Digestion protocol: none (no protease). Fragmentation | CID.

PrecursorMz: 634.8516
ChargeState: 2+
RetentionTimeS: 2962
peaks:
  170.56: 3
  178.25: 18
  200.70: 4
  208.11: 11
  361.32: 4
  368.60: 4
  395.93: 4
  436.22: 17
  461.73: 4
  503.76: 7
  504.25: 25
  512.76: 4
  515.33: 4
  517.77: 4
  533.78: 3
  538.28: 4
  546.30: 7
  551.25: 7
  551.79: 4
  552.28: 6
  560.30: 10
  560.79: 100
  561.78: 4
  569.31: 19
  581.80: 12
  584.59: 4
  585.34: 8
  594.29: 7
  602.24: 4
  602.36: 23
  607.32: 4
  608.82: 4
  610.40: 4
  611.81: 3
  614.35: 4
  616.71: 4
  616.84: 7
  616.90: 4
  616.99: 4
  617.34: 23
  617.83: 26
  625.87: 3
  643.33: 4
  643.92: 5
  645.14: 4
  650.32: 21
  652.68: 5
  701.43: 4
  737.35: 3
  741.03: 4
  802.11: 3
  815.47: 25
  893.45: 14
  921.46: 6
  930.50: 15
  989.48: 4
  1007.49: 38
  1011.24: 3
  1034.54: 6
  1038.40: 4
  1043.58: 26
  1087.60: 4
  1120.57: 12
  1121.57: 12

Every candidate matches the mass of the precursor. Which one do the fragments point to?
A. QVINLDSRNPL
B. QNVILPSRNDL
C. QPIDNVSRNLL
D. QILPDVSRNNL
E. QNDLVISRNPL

It is C, QPIDNVSRNLL.

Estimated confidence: 99%
Assigned peaks: 560.79 b10-NH3++ | 1007.49 b9-NH3 | 1043.58 y9 | 815.47 y7 | 504.25 b9-NH3++ | 602.36 y5 | 650.32 b6-NH3 | 569.31 b10++ | 436.22 b4-H2O | 930.50 y8 | 893.45 b8-NH3 | 1121.57 b10-NH3 M+1 | 1120.57 b10-NH3 | 208.11 b2-H2O | 560.30 b10-H2O++ | 585.34 y5-NH3 | 503.76 b9-H2O++ | 551.25 b5-NH3 | 701.43 y6 | 512.76 b9++ | 515.33 y4 | 737.35 b7-NH3